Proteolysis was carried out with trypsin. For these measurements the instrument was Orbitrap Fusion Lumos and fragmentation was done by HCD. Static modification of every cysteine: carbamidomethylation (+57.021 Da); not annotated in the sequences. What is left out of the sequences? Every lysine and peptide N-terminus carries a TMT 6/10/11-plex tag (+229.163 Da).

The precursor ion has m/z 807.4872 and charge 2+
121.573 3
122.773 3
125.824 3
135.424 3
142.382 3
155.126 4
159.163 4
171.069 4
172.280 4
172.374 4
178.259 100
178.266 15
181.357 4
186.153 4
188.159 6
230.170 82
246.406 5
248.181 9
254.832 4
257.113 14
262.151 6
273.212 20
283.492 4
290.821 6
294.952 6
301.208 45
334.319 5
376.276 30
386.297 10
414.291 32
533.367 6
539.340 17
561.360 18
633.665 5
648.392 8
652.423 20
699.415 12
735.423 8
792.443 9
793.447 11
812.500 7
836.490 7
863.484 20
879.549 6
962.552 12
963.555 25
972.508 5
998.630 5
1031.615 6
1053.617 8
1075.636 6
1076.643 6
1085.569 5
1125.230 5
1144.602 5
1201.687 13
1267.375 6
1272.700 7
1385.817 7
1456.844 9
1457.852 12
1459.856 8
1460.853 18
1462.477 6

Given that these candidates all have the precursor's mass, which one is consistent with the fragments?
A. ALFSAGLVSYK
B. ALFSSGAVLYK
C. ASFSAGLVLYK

ALFSSGAVLYK, labeled B. b and y ions matched in the spectrum: 8 for A, 14 for B and 7 for C.

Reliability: 99%
Marked peaks:
m/z 230.17: intact tag
m/z 273.21: a1
m/z 301.21: b1
m/z 376.28: y1
m/z 386.30: a2
m/z 414.29: b2
m/z 533.37: a3
m/z 539.34: y2
m/z 561.36: b3
m/z 648.39: b4
m/z 652.42: y3
m/z 735.42: b5
m/z 792.44: b6
m/z 863.48: b7
m/z 879.55: y6
m/z 962.55: b8
m/z 1053.62: y8
m/z 1075.64: b9
m/z 1076.64: b9 M+1